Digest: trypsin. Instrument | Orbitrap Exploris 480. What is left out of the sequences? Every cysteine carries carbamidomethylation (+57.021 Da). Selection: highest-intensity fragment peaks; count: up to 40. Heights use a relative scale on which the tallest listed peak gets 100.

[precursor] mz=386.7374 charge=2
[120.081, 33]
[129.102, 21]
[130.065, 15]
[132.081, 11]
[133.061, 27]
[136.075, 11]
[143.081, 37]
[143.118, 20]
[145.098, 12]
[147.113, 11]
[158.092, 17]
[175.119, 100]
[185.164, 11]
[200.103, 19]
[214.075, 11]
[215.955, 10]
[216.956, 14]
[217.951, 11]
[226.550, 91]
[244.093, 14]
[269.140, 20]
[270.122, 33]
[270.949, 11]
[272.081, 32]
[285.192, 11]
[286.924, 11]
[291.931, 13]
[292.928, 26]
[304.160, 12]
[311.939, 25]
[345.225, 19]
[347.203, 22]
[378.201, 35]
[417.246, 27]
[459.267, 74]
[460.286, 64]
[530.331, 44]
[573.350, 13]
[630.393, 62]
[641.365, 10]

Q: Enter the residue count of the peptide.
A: Its length is 8 residues.

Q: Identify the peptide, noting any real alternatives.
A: AAGILATR
Confidence in the match: confident, 98%

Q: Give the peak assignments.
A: y1 at 175.12 | y3 at 347.20 | y4 at 460.29 | y6 at 630.39 | b2 at 143.08 | b3 at 200.10 | y1-NH3 at 158.09

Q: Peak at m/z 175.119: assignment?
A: The m/z 175.119 peak is y1, meaning the last residue (R), charge 1+.

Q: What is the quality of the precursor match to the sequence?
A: Error -0.1 ppm vs. calculated m/z 386.7374.